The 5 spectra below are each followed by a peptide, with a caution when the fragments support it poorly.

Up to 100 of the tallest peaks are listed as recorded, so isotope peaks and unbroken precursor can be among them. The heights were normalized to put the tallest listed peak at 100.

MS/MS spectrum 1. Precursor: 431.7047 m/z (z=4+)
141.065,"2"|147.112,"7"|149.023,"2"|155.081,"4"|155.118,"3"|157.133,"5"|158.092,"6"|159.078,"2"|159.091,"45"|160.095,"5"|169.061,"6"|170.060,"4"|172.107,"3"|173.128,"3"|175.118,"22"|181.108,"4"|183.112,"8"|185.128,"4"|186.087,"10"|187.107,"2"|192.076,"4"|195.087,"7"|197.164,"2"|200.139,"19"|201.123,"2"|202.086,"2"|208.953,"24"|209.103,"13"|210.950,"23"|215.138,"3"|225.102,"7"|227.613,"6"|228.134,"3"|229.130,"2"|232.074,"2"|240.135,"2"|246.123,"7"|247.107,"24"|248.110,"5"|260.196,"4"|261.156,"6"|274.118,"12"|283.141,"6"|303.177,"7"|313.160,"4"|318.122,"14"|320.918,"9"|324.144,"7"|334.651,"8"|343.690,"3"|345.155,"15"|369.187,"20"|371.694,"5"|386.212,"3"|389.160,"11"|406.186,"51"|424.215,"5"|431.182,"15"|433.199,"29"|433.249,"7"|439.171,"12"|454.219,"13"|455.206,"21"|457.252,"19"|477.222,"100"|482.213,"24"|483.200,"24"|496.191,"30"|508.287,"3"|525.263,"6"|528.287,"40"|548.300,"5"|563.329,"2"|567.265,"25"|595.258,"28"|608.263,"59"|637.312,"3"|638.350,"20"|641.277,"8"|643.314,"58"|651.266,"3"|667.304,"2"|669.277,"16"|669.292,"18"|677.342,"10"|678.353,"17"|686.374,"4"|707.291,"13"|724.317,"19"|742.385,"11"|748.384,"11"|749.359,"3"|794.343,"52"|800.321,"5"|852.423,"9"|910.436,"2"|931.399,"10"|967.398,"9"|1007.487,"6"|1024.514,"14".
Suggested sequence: DWHGVPGQVDAAM[+57.0215]AGR, fair, 75%
Peaks accounted for:
175.118 y1+
303.177 y3+
246.123 y4++
643.314 y13++
439.171 b3+
496.191 b4+
595.258 b5+
158.092 y1-NH3+
274.118 a2+
567.265 a5+
159.091 Imm-W
160.095 Imm-W M+1

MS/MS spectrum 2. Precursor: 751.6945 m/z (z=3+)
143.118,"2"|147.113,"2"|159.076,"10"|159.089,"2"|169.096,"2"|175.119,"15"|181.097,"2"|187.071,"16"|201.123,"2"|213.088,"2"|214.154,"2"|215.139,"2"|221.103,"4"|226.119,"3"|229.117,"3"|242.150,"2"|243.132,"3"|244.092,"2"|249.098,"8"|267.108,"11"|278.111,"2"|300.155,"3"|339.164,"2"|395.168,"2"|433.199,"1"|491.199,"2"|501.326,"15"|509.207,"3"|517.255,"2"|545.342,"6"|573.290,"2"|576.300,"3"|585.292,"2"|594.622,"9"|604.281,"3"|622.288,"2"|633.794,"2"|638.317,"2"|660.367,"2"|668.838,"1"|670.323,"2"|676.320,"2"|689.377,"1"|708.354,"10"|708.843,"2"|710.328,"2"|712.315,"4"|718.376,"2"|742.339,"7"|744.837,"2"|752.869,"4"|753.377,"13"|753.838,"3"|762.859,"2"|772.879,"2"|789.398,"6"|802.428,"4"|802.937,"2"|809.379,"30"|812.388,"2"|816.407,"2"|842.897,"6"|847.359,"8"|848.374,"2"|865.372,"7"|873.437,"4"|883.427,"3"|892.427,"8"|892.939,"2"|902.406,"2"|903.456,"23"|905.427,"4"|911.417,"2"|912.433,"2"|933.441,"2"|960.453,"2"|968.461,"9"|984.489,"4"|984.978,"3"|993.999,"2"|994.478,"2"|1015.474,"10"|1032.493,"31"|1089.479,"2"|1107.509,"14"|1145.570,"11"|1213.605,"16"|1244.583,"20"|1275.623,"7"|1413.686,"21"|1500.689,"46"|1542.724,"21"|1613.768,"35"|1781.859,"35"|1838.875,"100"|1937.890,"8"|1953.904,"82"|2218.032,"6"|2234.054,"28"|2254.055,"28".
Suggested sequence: EHQNIQDLEIENEDLKER picked at isotope +1, good, 90%
Peaks accounted for:
175.119 y1+
545.342 y4+
660.367 y5+
789.398 y6+
903.456 y7+
1032.493 y8+
1145.570 y9+
573.290 y9++
267.108 b2+
395.168 b3+
509.207 b4+
622.288 b5+
865.372 b7+
433.199 b7++
1107.509 b9+
1015.474 y8-NH3+
1613.768 y13-NH3+
984.489 y16-H2O++
984.978 y16-NH3++
249.098 b2-H2O+
491.199 b4-H2O+
604.281 b5-H2O+
847.359 b7-H2O+
960.453 b8-H2O+
1089.479 b9-H2O+
902.406 b15-NH3++

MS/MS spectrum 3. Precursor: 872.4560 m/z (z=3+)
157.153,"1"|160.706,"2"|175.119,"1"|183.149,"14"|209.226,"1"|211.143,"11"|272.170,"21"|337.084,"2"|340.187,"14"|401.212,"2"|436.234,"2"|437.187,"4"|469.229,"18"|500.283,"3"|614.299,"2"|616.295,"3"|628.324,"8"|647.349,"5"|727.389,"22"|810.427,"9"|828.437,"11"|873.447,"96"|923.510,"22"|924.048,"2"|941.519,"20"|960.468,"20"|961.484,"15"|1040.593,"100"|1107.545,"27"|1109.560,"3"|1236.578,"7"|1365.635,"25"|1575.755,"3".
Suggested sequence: [+26.0157]-FFLHGVTLVPIEEFSPEFVEPR, good, 85%
Peaks accounted for:
175.119 y1+
272.170 y2+
401.212 y3+
500.283 y4+
647.349 y5+
960.468 y8+
1107.545 y9+
1236.578 y10+
1365.635 y11+
1575.755 y13+
628.324 b5+
727.389 b6+
828.437 b7+
941.519 b8+
1040.593 b9+
810.427 b7-H2O+
923.510 b8-H2O+
183.149 internal PI-CO
211.143 internal PI
340.187 internal PIE
469.229 internal PIEE
616.295 internal PIEEF

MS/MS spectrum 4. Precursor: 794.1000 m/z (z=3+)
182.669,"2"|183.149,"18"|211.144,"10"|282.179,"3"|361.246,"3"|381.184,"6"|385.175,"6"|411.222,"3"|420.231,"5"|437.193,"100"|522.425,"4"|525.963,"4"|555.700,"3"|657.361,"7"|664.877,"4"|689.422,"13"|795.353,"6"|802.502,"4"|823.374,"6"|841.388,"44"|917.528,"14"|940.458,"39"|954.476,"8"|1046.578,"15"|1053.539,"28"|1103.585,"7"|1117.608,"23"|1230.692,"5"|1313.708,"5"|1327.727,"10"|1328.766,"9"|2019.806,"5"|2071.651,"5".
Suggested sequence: no reliable match

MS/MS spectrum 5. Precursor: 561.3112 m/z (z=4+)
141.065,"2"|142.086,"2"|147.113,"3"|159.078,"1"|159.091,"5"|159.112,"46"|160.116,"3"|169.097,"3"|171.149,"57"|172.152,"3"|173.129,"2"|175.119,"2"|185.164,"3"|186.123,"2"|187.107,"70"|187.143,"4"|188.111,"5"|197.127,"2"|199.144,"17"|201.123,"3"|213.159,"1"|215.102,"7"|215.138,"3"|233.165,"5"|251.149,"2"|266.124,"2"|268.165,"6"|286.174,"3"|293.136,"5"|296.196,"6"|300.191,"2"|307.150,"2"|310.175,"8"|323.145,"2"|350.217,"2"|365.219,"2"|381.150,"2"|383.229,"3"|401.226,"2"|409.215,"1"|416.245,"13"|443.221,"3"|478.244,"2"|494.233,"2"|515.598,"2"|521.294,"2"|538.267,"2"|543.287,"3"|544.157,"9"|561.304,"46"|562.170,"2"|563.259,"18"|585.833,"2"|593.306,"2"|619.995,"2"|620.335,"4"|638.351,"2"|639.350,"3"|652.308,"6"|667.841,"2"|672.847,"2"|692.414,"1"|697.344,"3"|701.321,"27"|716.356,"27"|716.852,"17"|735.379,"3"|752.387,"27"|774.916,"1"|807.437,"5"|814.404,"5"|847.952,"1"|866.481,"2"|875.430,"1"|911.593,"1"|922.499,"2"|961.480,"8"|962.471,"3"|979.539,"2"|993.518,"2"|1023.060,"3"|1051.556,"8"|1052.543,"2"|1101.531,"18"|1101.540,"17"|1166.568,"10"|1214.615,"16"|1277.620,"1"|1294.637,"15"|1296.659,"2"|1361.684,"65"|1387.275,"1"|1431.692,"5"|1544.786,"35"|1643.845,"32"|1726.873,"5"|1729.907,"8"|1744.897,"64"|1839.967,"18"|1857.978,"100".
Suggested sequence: VVSVLTVLHQDWLNGK[+14.0157]EYK, good, 85%
Peaks accounted for:
147.113 y1+
310.175 y2+
638.351 y5+
752.387 y6+
1051.556 y8+
1166.568 y9+
1294.637 y10+
1431.692 y11+
716.356 y11++
1544.786 y12+
515.598 y12+++
1643.845 y13+
1744.897 y14+
1857.978 y15+
619.995 y15+++
199.144 b2+
286.174 b3+
620.335 y5-H2O+
1277.620 y10-NH3+
1726.873 y14-H2O+
1839.967 y15-H2O+
268.165 b3-H2O+
171.149 a2+
159.112 internal VS-CO
169.097 internal VS-H2O
173.129 internal TV-CO
185.164 internal VL-CO
187.107 internal VS
187.143 internal LT-CO
197.127 internal LT-H2O
201.123 internal TV
213.159 internal VL
215.138 internal LT
251.149 internal LH
266.124 internal HQ
300.191 internal SVL
350.217 internal VLH
381.150 internal HQD
443.221 internal NGK[+14.0157]E
494.233 internal LHQD
159.091 Imm-W
160.116 internal VS-CO M+1
172.152 a2+ M+1
188.111 internal VS M+1
716.852 y11++ M+1

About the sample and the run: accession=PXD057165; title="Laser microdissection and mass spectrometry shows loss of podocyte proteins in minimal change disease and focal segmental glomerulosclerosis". The sample originates from Homo sapiens. Observational proteomic study comparing podocyte proteins in laser-microdissected glomeruli from kidney biopsies of adults with minimal change disease and primary focal segmental glomerulosclerosis against membranous nephropathy (proteinuric control) and time-zero kidney transplant biopsies (nonproteinuric control). Each case was processed and analysed separately by label-free LC-MS/MS. Protease used: trypsin. The experiment used Q Exactive as its mass spectrometer.